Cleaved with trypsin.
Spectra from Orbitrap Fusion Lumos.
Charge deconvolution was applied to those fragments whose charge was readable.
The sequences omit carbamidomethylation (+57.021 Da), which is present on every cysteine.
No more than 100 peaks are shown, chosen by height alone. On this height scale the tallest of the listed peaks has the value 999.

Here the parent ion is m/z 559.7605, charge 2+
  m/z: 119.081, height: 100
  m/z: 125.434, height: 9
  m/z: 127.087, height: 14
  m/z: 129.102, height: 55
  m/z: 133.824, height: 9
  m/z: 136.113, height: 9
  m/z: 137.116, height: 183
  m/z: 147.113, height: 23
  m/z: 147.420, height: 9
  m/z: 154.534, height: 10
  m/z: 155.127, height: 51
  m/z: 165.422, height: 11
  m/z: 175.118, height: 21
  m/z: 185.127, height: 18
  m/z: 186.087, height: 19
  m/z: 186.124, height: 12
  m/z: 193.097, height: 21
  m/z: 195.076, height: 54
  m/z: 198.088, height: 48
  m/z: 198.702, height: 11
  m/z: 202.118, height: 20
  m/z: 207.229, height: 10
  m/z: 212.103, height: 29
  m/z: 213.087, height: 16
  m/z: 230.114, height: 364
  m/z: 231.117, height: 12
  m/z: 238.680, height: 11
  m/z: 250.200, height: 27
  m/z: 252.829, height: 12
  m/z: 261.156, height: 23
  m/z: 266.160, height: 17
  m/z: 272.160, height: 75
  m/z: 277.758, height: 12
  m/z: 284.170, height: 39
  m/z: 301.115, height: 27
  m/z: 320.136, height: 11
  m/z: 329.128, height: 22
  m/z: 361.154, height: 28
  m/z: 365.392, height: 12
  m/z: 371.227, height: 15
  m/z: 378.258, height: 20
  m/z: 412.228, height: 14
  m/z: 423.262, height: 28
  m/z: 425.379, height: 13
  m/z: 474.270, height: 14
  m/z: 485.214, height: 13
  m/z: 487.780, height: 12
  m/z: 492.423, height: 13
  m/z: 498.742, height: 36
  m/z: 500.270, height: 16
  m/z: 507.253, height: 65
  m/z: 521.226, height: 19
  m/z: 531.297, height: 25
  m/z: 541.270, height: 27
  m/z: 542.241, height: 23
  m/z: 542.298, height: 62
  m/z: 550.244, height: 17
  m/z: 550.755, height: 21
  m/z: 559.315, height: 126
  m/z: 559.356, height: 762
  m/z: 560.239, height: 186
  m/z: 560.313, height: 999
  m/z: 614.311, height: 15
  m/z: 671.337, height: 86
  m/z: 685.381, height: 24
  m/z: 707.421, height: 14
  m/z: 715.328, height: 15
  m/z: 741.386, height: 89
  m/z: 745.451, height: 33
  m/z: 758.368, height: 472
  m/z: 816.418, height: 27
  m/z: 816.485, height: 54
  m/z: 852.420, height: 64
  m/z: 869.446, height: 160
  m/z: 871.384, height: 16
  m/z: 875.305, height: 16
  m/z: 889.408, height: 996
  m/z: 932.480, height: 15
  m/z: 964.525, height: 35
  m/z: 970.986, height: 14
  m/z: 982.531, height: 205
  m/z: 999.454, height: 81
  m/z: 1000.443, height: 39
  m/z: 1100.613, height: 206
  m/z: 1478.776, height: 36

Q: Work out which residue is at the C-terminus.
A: Arginine, written R.

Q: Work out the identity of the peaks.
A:
185.127	y(1) +R[Label:13C(6)15N(4)]
272.160	y(2) +S
371.227	y(3) +V
500.270	y(4) +E
614.311	y(5) +N
671.337	y(6) +G
758.368	y(7) +S
889.408	y(8) +M
230.114	b(2) +TQ
361.154	b(3) +M
999.454	y(9)-H2O
1000.443	y(9)-NH3
212.103	b(2)-H2O
213.087	b(2)-NH3
202.118	a(2)
550.755	parent-H2O²⁺
301.115	GNE internal
231.117	b(2) M+1

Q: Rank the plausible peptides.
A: TQMSGNEVSR[Label:13C(6)15N(4)]
Estimated confidence: very high, 99%
Could also be: none found

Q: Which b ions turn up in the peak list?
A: b2 and b3.